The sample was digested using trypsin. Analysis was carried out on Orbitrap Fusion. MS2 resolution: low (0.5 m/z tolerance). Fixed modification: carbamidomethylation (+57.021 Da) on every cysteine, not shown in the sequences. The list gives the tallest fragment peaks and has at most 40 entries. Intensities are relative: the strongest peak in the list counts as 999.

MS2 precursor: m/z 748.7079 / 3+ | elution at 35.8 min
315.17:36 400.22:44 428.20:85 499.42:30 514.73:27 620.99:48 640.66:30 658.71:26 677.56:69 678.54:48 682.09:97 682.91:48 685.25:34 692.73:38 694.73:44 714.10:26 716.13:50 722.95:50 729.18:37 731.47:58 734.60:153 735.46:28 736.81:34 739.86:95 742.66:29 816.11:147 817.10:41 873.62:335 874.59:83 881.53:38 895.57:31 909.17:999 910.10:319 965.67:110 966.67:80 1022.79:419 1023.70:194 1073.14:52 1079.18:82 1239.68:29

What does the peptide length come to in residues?
19 residues.

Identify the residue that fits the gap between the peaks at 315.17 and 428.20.
A residue mass of 113.08, that of leucine or isoleucine (L/I), matches the observed gap of 113.03.

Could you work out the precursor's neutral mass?
2243.102 Da, calculated as (m/z − 1.00728) × 3.

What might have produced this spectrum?
VTNIADYLDPDFTLEDFKK
Est. probability: 99%

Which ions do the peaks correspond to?
b3 315.17, a4 400.22, b4 428.20, b5 499.42, y17^3 682.09, y12^2 734.60, y13^2 816.11, y14^2 873.62, y15^2 909.17, y16^2 965.67, y17^2 1022.79, y18^2 1073.14, y10 1239.68

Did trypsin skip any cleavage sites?
It contains 1, located after K18.

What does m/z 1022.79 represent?
Peak at m/z 1022.79, assigned y17^2: the last 17 residues (NIADYLDPDFTLEDFKK), charge 2+.

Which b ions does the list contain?
b3, b4 and b5.